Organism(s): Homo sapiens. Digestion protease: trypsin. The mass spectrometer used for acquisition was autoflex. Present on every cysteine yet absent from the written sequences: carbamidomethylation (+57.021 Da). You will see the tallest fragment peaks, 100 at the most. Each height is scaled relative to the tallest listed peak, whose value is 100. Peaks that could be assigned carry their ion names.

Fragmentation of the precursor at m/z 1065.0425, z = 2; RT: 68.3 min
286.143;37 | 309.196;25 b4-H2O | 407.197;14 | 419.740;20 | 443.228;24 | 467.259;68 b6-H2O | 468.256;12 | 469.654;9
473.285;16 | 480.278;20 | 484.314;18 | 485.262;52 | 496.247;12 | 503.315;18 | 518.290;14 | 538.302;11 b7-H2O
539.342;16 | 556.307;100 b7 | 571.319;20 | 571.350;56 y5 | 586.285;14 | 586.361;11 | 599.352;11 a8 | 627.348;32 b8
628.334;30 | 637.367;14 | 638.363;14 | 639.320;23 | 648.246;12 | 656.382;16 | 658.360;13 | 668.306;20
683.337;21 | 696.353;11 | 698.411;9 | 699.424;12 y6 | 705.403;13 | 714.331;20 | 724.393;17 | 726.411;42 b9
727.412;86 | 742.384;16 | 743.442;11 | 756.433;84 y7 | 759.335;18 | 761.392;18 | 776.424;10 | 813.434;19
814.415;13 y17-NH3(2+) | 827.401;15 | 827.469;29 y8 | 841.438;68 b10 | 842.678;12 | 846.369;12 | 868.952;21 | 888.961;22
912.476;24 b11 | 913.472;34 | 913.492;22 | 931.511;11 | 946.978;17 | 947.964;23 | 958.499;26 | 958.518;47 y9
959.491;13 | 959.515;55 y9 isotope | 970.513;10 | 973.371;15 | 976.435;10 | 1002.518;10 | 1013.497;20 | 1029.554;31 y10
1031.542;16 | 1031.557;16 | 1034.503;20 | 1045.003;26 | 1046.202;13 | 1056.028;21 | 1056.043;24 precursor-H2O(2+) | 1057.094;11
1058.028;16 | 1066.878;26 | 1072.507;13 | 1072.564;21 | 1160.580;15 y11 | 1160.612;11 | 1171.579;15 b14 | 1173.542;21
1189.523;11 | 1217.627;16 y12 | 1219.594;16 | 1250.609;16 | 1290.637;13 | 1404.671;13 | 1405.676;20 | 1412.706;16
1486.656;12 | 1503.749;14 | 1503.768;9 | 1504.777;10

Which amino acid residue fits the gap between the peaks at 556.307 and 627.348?
The residue mass of alanine (A) is 71.037, which matches the gap of 71.041.

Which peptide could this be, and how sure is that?
ALAASAAAVDAGMAMAGQSPVLR (near certain, 99%)

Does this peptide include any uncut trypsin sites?
No missed sites.